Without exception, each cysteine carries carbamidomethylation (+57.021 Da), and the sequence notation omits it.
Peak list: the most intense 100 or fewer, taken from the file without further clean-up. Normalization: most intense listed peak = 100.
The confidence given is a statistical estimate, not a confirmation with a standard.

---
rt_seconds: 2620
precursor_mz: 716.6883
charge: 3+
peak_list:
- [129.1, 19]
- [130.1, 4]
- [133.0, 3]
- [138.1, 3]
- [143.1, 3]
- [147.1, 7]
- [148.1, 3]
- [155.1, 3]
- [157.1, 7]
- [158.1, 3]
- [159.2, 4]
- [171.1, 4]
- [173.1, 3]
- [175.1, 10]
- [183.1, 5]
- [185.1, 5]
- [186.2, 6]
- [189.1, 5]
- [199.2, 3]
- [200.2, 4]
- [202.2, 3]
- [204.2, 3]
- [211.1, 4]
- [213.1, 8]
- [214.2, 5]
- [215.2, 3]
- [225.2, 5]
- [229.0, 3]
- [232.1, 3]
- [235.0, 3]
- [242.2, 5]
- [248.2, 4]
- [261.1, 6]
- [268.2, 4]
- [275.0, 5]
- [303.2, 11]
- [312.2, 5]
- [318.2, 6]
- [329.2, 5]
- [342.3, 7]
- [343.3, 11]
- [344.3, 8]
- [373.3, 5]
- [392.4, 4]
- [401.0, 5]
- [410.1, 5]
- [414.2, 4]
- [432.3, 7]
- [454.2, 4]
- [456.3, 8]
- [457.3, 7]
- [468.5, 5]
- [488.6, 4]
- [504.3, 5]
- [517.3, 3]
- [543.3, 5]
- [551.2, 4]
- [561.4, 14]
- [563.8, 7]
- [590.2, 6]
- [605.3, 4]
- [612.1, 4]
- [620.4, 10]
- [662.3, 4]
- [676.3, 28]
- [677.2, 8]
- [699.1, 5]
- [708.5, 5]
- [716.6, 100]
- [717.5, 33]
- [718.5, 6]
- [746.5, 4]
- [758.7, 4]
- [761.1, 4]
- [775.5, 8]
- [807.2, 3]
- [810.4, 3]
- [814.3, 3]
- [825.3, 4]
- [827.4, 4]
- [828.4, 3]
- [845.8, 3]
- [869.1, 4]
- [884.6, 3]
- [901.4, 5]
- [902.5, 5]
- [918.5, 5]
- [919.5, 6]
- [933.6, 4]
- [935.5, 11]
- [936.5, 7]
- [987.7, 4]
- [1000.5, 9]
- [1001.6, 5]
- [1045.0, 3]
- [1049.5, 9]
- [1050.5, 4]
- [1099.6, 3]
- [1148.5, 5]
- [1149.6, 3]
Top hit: GVQPTHPIAVVNCVDEEGAR
Confidence: almost certain, 99%
Other contenders: none
Precursor mass error: +0.1 ppm; Intensity explained: 28%; Organism: Mycolicibacterium smegmatis; Neutral mass: 2147.043 Da; Order not fixed by the main ion series: G1-H6, P7-V10, G18-A19
What each peak is:
- y6, 676.3
- a2, 129.1
- y5, 561.4
- y3, 303.2
- y8, 935.5
- y1, 175.1
- b6, 620.4
- y9, 1049.5
- b10, 1000.5
- y6 isotope, 677.2
- y7, 775.5
- y8 isotope, 936.5
- y4, 432.3
- b10 isotope, 1001.6
- y10, 1148.5
- y5-H2O, 543.3
- y4-H2O, 414.2
- b3-NH3, 268.2
- y9 isotope, 1050.5
- b11, 1099.6
- y10 isotope, 1149.6

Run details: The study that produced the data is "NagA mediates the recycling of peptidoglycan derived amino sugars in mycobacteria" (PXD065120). The sample material stems from Mycolicibacterium smegmatis. The sample: material: whole cells; medium: Middlebrook 7H9; time: mid-exponential phase (OD600 0.8); genotype: wild type. For digestion, trypsin was used. The data come from Orbitrap Fusion. Low-resolution MS/MS; allow 0.5 m/z on fragment masses.